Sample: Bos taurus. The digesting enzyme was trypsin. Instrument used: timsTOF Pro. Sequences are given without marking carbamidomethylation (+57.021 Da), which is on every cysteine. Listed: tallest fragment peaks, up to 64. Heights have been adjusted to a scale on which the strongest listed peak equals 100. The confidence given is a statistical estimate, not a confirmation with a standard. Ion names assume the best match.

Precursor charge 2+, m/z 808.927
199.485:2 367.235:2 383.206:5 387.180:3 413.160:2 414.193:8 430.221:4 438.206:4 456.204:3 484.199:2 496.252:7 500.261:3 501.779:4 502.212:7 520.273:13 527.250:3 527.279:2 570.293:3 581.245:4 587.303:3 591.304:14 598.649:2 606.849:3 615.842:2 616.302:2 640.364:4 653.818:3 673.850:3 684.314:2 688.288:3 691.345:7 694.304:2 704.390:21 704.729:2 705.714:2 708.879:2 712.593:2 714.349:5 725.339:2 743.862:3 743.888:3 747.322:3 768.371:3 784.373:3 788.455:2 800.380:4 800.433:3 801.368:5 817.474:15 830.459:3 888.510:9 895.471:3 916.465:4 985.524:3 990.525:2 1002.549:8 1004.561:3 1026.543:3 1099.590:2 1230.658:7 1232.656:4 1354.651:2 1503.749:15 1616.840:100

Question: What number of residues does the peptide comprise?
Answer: The peptide has 15 residues.

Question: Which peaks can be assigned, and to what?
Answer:
m/z 383.21: y3
m/z 520.27: y4
m/z 591.30: y5
m/z 704.39: y6
m/z 817.47: y7
m/z 888.51: y8
m/z 1002.55: y9
m/z 501.78: y9²⁺
m/z 1230.66: y11
m/z 615.84: y11²⁺
m/z 708.88: y13²⁺
m/z 1503.75: y14
m/z 387.18: b4
m/z 502.21: b5
m/z 800.38: b8
m/z 1026.54: b10
m/z 800.43: y7-NH3
m/z 985.52: y9-NH3
m/z 743.86: y14-NH3²⁺
m/z 484.20: b5-H2O
m/z 1616.84: precursor
m/z 414.19: internal-DLNA

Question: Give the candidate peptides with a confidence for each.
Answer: LSADDLNALIAHAHR (99%)

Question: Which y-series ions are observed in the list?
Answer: y3, y4, y5, y6, y7, y8, y9, y11, y13 and y14.

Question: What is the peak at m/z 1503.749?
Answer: m/z 1503.749 represents y14, namely the last 14 residues (SADDLNALIAHAHR), charge 1+.

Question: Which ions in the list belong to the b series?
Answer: b4, b5, b8 and b10.

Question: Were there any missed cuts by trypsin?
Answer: Missed cleavages: none.